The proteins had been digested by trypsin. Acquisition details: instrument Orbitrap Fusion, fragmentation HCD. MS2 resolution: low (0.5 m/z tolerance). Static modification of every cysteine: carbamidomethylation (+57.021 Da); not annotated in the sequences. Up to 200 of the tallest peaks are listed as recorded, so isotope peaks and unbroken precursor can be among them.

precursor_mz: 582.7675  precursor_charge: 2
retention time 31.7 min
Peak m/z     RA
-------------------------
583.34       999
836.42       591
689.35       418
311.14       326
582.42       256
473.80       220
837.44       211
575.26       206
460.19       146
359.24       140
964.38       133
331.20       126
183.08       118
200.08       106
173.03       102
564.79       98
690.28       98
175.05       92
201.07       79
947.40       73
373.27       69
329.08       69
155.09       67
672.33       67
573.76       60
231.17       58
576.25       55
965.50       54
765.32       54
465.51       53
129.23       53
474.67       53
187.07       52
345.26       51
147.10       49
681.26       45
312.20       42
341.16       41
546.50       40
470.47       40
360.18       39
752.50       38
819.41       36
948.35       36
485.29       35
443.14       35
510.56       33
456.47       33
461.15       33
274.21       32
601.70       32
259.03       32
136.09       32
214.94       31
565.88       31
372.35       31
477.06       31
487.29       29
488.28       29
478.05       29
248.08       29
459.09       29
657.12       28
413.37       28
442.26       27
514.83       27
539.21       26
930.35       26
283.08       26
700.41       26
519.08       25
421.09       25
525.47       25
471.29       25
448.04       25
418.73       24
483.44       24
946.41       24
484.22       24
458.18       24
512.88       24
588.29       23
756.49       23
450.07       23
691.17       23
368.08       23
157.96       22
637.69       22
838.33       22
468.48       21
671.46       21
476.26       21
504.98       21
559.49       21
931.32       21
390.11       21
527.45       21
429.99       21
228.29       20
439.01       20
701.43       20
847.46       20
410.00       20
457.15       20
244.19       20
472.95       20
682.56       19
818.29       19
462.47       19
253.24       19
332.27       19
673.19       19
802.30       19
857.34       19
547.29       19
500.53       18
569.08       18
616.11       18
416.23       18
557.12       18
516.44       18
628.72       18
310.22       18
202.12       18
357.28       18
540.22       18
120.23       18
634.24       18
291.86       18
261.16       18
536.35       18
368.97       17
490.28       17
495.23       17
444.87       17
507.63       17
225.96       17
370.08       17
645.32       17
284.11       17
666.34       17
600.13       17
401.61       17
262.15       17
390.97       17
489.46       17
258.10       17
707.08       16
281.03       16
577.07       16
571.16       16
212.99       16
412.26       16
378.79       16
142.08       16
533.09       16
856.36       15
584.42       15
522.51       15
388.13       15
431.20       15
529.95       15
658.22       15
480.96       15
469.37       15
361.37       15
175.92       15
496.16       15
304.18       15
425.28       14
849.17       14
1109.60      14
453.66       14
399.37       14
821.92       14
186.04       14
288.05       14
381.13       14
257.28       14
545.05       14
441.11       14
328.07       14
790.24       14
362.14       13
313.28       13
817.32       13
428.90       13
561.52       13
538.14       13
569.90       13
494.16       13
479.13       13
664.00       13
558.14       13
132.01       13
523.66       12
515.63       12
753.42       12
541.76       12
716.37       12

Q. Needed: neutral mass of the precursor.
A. It is 1163.520 Da, since (m/z − 1.00728) × 2 gives that value.

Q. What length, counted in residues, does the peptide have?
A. A total of 10 residues.

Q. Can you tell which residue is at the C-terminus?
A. R, that is, arginine.

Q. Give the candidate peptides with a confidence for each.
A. EAQFNDEGVR - very high, 99%

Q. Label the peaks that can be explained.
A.
- a2, 173.03
- y1, 175.05
- b2-H2O, 183.08
- b2, 201.07
- y2, 274.21
- b3-H2O, 311.14
- b3, 329.08
- y3, 331.20
- y6++, 345.26
- b4-H2O, 458.18
- y4, 460.19
- y4 iso1, 461.15
- y8-H2O++, 473.80
- b4, 476.26
- prec-H2O++, 573.76
- y5, 575.26
- y5 iso1, 576.25
- y6-NH3, 672.33
- y6-NH3 iso1, 673.19
- y6, 689.35
- y6 iso1, 690.28
- b7-NH3, 817.32
- y7, 836.42
- y7 iso1, 837.44
- y8-NH3, 947.40
- y8-NH3 iso1, 948.35
- y8, 964.38
- y8 iso1, 965.50

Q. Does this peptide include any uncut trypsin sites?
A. No site was missed.

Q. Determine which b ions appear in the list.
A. b2, b3 and b4.

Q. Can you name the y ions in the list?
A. y1, y2, y3, y4, y5, y6, y7 and y8.

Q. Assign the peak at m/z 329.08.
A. The peak at m/z 329.08 belongs to b3, i.e. the first 3 residues (EAQ), charge 1+.